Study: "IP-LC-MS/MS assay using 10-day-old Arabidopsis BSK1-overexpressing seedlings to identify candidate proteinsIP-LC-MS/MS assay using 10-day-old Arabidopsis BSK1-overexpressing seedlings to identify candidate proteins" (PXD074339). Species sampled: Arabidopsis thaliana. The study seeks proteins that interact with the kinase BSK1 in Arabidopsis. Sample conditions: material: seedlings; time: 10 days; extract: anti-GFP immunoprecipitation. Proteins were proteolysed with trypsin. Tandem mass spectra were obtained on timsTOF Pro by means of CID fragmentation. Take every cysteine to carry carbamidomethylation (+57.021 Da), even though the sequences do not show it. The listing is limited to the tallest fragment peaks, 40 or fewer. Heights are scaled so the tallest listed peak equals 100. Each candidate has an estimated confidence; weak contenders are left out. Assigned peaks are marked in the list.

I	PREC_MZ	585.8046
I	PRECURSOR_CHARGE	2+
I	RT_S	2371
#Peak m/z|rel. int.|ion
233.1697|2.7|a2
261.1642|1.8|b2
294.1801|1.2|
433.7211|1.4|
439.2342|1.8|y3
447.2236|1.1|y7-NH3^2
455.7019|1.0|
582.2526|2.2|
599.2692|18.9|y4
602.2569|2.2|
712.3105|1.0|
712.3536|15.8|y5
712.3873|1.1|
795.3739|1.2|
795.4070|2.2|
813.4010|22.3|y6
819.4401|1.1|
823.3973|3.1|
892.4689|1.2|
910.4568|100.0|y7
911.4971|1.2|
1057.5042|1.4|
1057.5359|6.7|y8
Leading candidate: IFPTICYTR
Confidence: 99%
PTMs: only the fixed ones
Elemental formula: C54H83N13O14S
Calculated mass: 1169.5903 Da
Precursor mass error: +3.7 ppm
Bond coverage: 6 of 8